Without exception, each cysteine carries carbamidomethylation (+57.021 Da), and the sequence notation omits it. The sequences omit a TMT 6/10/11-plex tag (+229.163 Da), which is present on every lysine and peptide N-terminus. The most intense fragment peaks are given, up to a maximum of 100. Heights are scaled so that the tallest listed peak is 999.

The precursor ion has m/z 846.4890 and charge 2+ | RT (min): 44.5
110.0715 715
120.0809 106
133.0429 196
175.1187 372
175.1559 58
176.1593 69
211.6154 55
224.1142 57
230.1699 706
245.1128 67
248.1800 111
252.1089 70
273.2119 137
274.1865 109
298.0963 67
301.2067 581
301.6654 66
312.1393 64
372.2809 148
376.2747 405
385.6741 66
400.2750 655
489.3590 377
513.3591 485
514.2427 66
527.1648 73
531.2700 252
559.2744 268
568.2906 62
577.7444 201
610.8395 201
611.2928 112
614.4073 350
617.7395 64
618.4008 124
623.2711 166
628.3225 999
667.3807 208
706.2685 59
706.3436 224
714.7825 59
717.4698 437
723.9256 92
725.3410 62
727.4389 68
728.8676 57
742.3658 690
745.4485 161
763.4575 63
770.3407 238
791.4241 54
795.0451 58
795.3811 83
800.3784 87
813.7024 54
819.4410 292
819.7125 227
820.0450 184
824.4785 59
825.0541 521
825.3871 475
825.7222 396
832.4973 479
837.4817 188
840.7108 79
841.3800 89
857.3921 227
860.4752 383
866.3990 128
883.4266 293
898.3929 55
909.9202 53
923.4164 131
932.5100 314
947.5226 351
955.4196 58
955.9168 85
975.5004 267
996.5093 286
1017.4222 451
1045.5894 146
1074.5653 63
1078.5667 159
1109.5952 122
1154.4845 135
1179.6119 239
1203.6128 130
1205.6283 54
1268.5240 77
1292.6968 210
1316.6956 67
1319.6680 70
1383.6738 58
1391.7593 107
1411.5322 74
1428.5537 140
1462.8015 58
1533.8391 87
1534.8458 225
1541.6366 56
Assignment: AVLTMN[Deamidated]DVELK - 99%
Modifications: deamidation on N6
Calculated mass: 1690.9581 Da
Error: +3.2 ppm
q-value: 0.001
Neutral mass: 1690.963 Da
Residues the ladder does not order: none
Fragment assignments: 376.2747 y1, 489.3590 y2, 618.4008 y3, 717.4698 y4, 832.4973 y5, 947.5226 y6, 1078.5667 y7, 1179.6119 y8, 1292.6968 y9, 1391.7593 y10, 301.2067 b1, 400.2750 b2, 513.3591 b3, 614.4073 b4, 745.4485 b5, 860.4752 b6, 975.5004 b7, 1074.5653 b8, 1203.6128 b9, 1316.6956 b10, 531.2700 y7-NH3^2, 727.4389 b5-H2O, 273.2119 a1, 372.2809 a2, 837.4817 parent-H2O^2, 230.1699 cleaved tag

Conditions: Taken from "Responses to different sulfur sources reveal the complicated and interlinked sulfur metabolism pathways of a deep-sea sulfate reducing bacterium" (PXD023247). Taxonomy: Oceanidesulfovibrio marinus. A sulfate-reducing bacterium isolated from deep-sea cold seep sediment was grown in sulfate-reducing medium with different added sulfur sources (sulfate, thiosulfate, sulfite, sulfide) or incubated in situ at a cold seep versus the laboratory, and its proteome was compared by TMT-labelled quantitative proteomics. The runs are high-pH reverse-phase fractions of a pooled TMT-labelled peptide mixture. The protease here was trypsin. Precursors were fragmented using HCD; instrument: Q Exactive Plus.